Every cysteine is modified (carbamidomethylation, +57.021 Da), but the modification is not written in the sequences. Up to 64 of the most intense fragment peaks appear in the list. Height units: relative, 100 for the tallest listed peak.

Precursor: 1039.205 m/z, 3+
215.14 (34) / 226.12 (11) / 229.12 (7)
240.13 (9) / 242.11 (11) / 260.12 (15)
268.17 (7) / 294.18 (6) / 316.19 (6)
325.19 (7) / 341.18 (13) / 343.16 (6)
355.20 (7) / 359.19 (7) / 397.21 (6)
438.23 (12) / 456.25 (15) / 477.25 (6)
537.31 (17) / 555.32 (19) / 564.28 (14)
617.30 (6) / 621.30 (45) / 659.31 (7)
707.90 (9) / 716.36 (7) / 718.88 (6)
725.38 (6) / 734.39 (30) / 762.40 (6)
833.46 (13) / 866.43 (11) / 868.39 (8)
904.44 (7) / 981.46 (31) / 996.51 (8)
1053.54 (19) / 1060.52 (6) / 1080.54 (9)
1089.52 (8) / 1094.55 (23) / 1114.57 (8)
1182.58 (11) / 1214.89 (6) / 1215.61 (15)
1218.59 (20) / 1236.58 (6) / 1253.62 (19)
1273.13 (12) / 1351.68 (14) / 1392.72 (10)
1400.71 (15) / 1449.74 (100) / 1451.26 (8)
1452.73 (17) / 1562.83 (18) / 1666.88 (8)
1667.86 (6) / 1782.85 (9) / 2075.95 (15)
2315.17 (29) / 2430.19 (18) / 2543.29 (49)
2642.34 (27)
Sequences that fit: none found

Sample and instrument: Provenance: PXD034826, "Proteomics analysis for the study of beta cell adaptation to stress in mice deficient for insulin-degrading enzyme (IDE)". Species sampled: Mus musculus. The study asks how deficiency of insulin-degrading enzyme (IDE) affects protein homeostasis and the unfolded protein response in pancreatic beta cells. Islets from three IDE knockout and three wild-type non-obese diabetic (NOD) mice were compared by label-free proteomics, each sample injected three times. Experimental condition: strain: NOD; material: pancreatic islets. Protease used: trypsin. Instrument used: timsTOF. Processing: isotope clusters collapsed and converted to charge 1; other peaks left as measured.